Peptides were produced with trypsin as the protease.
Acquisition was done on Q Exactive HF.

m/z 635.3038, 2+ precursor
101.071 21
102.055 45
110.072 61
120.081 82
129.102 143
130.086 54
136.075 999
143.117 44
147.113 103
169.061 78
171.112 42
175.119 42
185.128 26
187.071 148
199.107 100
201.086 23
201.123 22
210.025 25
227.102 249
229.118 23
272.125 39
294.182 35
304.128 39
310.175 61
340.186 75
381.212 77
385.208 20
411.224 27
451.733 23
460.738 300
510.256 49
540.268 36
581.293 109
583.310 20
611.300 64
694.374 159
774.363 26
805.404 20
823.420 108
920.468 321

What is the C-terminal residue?
K, lysine.

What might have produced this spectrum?
EGYPEIAEAYK
Probability correct: 99%

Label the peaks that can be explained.
102.06 [a1], 129.10 [y1-H2O], 130.09 [y1-NH3], 136.08 [immonium Y], 147.11 [y1], 169.06 [b2-H2O], 185.13 [internal IA], 187.07 [b2], 199.11 [internal PE-CO], 201.09 [internal AE], 227.10 [internal PE], 272.13 [internal AEA], 310.18 [y2], 340.19 [internal PEI], 381.21 [y3], 385.21 [internal IAEA], 411.22 [internal PEIA], 451.73 [y8-H2O++], 460.74 [y8++], 510.26 [y4], 540.27 [internal PEIAE], 581.29 [y5], 611.30 [internal PEIAEA], 694.37 [y6], 805.40 [y7-H2O], 823.42 [y7], 920.47 [y8]

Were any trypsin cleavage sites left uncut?
There are none.

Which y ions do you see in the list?
y1, y2, y3, y4, y5, y6, y7 and y8.

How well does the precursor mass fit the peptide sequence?
Taking 635.3035 as the calculated m/z, the error equals +0.4 ppm.